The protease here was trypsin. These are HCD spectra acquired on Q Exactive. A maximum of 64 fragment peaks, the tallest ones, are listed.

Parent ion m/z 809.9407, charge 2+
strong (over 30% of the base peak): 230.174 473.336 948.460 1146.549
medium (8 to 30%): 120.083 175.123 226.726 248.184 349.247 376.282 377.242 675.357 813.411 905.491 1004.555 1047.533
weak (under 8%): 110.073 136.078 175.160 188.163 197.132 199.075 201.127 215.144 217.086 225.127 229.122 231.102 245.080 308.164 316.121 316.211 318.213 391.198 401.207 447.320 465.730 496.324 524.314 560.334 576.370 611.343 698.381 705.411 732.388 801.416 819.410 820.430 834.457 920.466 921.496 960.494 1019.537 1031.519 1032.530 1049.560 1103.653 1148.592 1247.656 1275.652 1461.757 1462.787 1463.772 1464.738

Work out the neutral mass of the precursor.
Evaluating 2 × (m/z − 1.00728) gives 1617.867 Da.

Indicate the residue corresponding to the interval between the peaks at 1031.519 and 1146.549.
With a residue mass of 115.027, aspartate (D) matches the gap of 115.030.

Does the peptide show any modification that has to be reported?
Yes, specifically a TMT 6/10/11-plex tag on the N-terminus and a TMT 6/10/11-plex tag on K10.

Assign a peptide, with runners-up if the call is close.
[+229.1629]-FFSSDFADPK[+229.1629]
Assignment confidence: very strong

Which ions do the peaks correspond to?
y1 (376.282) | y2 (473.336) | y6 (921.496) | b1 (377.242) | b2 (524.314) | b3 (611.343) | b4 (698.381) | b5 (813.411) | b7 (1031.519) | b8 (1146.549) | a1 (349.247) | a2 (496.324) | imm F (120.083) | cleaved tag (230.174) | b7 13C (1032.530)

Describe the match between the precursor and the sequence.
The calculated m/z comes out at 809.9295, for an error of +13.8 ppm.

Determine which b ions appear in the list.
b1, b2, b3, b4, b5, b7 and b8.

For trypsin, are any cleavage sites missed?
No missed cleavages.

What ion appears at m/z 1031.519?
The annotation at m/z 1031.519 is b7, which stands for the first 7 residues (FFSSDFA), charge 1+.